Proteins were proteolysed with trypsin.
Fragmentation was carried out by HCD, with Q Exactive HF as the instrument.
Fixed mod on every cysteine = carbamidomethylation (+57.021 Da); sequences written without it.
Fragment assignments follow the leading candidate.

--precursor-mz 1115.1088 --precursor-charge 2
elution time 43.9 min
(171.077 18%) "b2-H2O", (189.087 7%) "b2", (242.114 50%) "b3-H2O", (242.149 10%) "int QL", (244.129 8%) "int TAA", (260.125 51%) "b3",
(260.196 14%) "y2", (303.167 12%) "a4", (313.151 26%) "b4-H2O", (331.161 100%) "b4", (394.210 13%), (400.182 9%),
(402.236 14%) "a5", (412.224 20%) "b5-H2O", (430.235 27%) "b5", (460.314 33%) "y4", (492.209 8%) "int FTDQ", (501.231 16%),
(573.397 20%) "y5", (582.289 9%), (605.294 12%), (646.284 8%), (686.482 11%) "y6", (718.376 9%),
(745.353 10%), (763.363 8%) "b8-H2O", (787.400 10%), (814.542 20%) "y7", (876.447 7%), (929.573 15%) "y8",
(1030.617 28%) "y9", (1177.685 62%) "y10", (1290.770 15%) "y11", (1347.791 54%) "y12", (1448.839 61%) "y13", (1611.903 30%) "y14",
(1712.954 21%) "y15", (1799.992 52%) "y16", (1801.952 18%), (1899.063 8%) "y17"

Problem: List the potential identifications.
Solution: STAAVSTYTGIFTDQLLSILK
Confidence in the match: high

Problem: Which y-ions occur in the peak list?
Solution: y2, y4, y5, y6, y7, y8, y9, y10, y11, y12, y13, y14, y15, y16 and y17.

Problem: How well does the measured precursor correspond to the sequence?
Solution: Theoretical m/z = 1115.1043, thus error = +4.0 ppm.

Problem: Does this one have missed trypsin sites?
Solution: Missed sites: 0.

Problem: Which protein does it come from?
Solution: Apolipoprotein C-II (APOC2, A0A452QJS6, Ursus americanus), residues 77 to 97; number of other genes with the same peptide: 2.